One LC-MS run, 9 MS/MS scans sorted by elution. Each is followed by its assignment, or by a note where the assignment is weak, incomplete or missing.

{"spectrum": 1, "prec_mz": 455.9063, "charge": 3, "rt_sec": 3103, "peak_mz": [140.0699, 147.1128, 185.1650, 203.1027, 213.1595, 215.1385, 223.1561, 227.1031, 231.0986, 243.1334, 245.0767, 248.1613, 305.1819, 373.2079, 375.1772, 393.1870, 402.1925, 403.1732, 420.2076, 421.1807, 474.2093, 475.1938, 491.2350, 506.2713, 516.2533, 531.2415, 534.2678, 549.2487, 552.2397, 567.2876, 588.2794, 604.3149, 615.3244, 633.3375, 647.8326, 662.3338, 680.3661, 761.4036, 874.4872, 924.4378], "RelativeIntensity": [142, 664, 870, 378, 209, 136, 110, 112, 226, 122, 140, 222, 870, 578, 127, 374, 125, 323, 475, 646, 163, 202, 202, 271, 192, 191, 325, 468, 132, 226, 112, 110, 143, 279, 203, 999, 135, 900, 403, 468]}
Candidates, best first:
- AQ[-17.0265]TAHIVLEDGTK | moderate, 70%
Peak identities: 662.3338 (y6), 761.4036 (y7), 185.1650 (int(IV-CO)), 305.1819 (y3), 147.1128 (y1), 421.1807 (int(Q[-17.0265]TAH)), 420.2076 (y4), 549.2487 (y5), 874.4872 (y8), 506.2713 (y9^2+), 248.1613 (y2), 213.1595 (int(IV)), 647.8326 (y12^2+), 475.1938 (b5-NH3), 531.2415 (y5-H2O), 474.2093 (b5-H2O), 245.0767 (int(ED)), 215.1385 (int(LE-CO)), 402.1925 (y4-H2O), 243.1334 (int(LE)), 588.2794 (b6-NH3)

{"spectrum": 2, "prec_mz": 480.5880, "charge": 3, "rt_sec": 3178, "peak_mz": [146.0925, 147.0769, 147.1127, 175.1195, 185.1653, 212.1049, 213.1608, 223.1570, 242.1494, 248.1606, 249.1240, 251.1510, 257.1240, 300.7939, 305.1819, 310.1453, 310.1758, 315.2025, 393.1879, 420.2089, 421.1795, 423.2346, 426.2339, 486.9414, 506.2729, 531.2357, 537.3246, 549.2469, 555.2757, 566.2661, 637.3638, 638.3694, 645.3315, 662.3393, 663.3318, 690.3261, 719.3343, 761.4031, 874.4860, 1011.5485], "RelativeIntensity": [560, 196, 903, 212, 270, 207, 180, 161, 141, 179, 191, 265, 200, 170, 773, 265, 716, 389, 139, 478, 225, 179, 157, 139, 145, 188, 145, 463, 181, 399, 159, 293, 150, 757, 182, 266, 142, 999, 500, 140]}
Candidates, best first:
- [+57.0215]-AQTAHIVLEDGTK | moderate, 75%
Peak identities: 761.4031 (y7), 147.1127 (y1), 305.1819 (y3), 662.3393 (y6), 874.4860 (y8), 420.2089 (y4), 549.2469 (y5), 566.2661 (b5), 185.1653 (int(IV-CO)), 251.1510 (int(HI)), 257.1240 (b2), 531.2357 (y5-H2O), 213.1608 (int(IV)), 248.1606 (y2), 423.2346 (int(TAHI)), 223.1570 (int(HI-CO)), 506.2729 (y9^2+), 1011.5485 (y9)

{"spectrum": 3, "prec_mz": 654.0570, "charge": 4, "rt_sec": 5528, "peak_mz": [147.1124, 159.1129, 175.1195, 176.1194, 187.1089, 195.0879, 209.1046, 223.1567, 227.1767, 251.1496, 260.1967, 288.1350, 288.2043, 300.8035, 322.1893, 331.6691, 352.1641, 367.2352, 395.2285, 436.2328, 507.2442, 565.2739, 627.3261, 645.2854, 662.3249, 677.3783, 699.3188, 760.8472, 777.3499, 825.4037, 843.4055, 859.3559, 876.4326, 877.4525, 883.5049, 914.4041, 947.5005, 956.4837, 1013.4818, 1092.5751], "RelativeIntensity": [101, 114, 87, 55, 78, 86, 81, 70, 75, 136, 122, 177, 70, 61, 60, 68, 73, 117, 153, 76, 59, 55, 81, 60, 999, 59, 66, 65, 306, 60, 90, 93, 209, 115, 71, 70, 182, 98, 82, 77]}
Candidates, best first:
- GTFAHLSELHC[+47.9847]DKLHVDPENFR | strong, 85%
Molecular formula: C113H169N33O37S | Bonds covered: 12 of 21 | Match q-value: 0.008 | Order not fixed by the main ion series: G1-L6, S7-E8, C11-L14
Peak identities: 662.3249 (y5), 777.3499 (y6), 876.4326 (y7), 288.1350 (b3-H2O), 251.1496 (int(HL)), 956.4837 (b9), 843.4055 (b8), 175.1195 (y1), 1013.4818 (y8), 627.3261 (b6), 209.1046 (int(AH)), 436.2328 (y3), 352.1641 (int(HVD)), 223.1567 (int(HL-CO)), 331.6691 (y5^2+), 760.8472 (y12^2+), 825.4037 (b8-H2O), 322.1893 (y2), 507.2442 (y8^2+), 565.2739 (y4)

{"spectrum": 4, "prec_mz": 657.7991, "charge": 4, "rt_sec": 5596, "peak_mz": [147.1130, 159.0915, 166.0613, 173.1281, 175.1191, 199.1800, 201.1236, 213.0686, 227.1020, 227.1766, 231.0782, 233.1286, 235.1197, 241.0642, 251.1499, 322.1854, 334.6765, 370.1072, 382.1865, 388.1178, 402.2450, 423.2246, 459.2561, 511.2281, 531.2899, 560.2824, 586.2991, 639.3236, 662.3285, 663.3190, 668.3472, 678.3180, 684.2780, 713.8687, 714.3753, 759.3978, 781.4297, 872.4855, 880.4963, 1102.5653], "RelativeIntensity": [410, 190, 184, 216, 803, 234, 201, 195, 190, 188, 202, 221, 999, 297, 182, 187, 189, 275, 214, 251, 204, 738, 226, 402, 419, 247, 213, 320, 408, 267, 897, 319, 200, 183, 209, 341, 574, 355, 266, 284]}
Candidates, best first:
- C[+57.0215]PEMTDQAHMPYTNAVIHEVQR at M+1 | moderate, 70%
- C[+57.0215]PEMTDQAHMPYTN[+0.9840]AVIHEVQR | very weak, 15%
- C[+57.0215]PEMTDQ[+0.9840]AHMPYTNAVIHEVQR | very weak, 10%
The extra dalton could be deamidation or an isotope peak.
Peak identities, assuming the first: 668.3472 (y5), 175.1191 (y1), 781.4297 (y6), 531.2899 (y4), 880.4963 (y7), 714.3753 (y12^2+ 13C), 402.2450 (y3), 334.6765 (y5^2+), 713.8687 (y12^2+)

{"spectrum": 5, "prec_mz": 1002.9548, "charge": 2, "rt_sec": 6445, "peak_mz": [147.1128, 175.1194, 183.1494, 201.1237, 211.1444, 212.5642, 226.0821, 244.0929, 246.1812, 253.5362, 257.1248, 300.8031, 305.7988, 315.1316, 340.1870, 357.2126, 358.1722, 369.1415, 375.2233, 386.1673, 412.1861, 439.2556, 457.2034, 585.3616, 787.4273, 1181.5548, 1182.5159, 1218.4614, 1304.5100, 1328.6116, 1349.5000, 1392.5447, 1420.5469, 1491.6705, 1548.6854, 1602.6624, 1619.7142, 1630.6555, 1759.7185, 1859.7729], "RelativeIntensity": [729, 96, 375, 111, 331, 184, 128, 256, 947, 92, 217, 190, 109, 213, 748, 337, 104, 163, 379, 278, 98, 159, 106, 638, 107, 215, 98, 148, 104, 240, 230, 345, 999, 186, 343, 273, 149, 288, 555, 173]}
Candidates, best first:
- AANEAGYFNEEMAPIEVK plus a sodium ion in place of a proton (+21.982 Da), site not determined | strong, 90%
Organism: Rattus norvegicus
Peak identities: 1420.5469 (b13), 246.1812 (y2), 340.1870 (int(PIE)), 147.1128 (y1), 585.3616 (y5), 1759.7185 (b16), 375.2233 (y3), 183.1494 (int(PI-CO)), 1392.5447 (a13), 1548.6854 (y13), 357.2126 (y3-H2O), 211.1444 (int(PI)), 1630.6555 (b15), 386.1673 (b4), 244.0929 (int(NE)), 1328.6116 (y11), 1349.5000 (b12), 257.1248 (b3), 1181.5548 (y10), 315.1316 (int(ANE)), 1491.6705 (y12), 369.1415 (b4-NH3), 439.2556 (int(PIEV)), 1619.7142 (y14), 1218.4614 (b11), 226.0821 (int(NE-H2O)), 787.4273 (y7), 457.2034 (b5), 358.1722 (a4)

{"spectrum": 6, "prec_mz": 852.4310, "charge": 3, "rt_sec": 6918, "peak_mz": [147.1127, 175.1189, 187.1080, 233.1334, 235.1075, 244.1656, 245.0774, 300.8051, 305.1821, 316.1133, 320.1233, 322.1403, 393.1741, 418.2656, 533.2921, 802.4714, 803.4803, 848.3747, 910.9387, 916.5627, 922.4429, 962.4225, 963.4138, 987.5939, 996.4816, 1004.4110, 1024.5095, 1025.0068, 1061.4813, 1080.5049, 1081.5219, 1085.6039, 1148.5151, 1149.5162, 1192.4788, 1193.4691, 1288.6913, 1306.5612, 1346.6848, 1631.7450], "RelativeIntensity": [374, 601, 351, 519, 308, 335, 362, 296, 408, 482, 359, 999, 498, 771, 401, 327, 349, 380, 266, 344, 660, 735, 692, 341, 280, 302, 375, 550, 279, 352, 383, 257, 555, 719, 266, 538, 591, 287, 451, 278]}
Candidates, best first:
- SAYALGGLGSGIC[+57.0215]PNKETLMDLGTK at M+2 | strong, 90%
Molecular formula: C109H181N29O37S2 | Bonds covered: 9 of 24 | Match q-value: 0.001 | Organism: Rattus norvegicus | Order not fixed by the main ion series: S1-Y3, G6-L8, G9-C13, P14-M20, G23-T24
Peak identities: 322.1403 (b3), 418.2656 (y4), 1025.0068 (y20^2+ 13C), 393.1741 (b4), 1346.6848 (y12), 305.1821 (y3), 533.2921 (y5), 1024.5095 (y20^2+), 147.1127 (y1), 910.9387 (y17^2+)

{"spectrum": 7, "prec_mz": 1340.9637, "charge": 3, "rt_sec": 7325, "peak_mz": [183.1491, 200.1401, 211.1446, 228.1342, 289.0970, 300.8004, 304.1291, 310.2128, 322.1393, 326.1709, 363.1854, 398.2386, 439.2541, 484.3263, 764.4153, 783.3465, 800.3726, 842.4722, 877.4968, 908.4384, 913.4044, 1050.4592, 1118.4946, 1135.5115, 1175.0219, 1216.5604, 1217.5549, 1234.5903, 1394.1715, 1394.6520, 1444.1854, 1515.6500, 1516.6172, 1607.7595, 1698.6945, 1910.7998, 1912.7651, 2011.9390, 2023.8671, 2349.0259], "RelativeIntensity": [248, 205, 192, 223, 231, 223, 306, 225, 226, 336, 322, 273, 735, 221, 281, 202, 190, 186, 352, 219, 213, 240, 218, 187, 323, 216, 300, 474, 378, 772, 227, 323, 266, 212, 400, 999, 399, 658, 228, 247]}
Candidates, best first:
- YASIC[+57.0215]QQNGLVPIVEPEVLPDGD[-18.0106]HDLEHC[+57.0215]QYVSEK | very weak, 15%
- YASIC[+57.0215]QQNGLVPIVEPEVLPDGDHD[-18.0106]LEHC[+57.0215]QYVSEK | very weak, 15%
Localization is not certain.
Peak identities, assuming the first: 1910.7998 (y16), 439.2541 (int(PIVE)), 1234.5903 (b11), 1698.6945 (y14), 326.1709 (int(VEP)), 1175.0219 (y20^2+), 363.1854 (y3), 304.1291 (b3-H2O), 1217.5549 (b11-NH3), 183.1491 (int(PI-CO)), 2349.0259 (y20), 1050.4592 (y8), 289.0970 (int(C[+57.0215]Q)), 2023.8671 (y17), 322.1393 (b3), 310.2128 (int(LVP)), 1118.4946 (b10-NH3), 1216.5604 (b11-H2O), 913.4044 (y7), 211.1446 (int(PI)), 1135.5115 (b10)

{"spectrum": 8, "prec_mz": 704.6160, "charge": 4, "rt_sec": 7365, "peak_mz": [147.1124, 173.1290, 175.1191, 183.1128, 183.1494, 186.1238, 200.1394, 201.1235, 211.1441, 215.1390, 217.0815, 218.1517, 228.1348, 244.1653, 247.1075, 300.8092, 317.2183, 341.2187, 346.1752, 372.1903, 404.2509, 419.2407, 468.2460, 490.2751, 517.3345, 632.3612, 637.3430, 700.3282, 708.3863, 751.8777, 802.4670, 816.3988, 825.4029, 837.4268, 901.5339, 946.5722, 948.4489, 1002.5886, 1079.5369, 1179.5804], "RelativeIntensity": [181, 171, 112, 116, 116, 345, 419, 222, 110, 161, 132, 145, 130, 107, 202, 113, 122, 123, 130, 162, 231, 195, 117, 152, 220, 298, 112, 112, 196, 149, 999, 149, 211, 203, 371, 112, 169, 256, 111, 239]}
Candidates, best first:
- GKPILHFM[+15.9949]GTSTFSEYTVVADISVAK at M+1 | moderate, 80%
- GKP[+15.9949]ILHFMGTSTFSEYTVVADISVAK at M+1 | very weak, 5%
Localization is not certain.
Peak identities, assuming the first: 802.4670 (y8), 200.1394 (y2-H2O), 901.5339 (y9), 186.1238 (b2), 632.3612 (y6), 1002.5886 (y10), 404.2509 (y4), 201.1235 (y2-NH3), 517.3345 (y5), 825.4029 (b15^2+), 147.1124 (y1), 948.4489 (b17-H2O^2+), 751.8777 (b14-H2O^2+), 816.3988 (b15-H2O^2+), 218.1517 (y2), 217.0815 (int(SE)), 317.2183 (y3), 183.1494 (int(PI-CO)), 211.1441 (int(PI))

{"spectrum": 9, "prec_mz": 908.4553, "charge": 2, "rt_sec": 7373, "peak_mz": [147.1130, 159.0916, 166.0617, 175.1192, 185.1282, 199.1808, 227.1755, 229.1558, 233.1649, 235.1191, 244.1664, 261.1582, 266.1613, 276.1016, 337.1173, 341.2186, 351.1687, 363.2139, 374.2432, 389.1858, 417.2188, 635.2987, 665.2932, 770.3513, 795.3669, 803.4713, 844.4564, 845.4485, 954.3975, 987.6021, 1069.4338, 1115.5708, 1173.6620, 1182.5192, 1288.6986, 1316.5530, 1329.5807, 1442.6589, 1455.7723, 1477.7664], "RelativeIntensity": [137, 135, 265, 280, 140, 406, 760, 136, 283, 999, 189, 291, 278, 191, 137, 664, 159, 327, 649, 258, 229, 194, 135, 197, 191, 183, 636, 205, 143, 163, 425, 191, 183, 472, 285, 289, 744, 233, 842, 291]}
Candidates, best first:
- ILFIFIDSD[-18.0106]HTDNQR | weak, 60%
- ILFIFIDS[-18.0106]DHTDNQR | very weak, 25%
Localization is not certain.
Organism: Rattus norvegicus
Peak identities, assuming the first: 227.1755 (b2), 1329.5807 (y11), 374.2432 (b3), 1182.5192 (y10), 1069.4338 (y9), 199.1808 (a2), 175.1192 (y1), 1442.6589 (y12), 417.2188 (y3), 770.3513 (y6), 795.3669 (y13^2+), 954.3975 (y8), 665.2932 (y11^2+)

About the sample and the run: Species of origin: Rattus norvegicus. Sample conditions: strain: Sprague-Dawley; material: liver; treatment: disulfiram; dose: 100 mg/kg body weight; medium: standard diet; time: 12 weeks. Peptides were produced with trypsin as the protease. Fragment spectra were generated by HCD and measured on Q Exactive.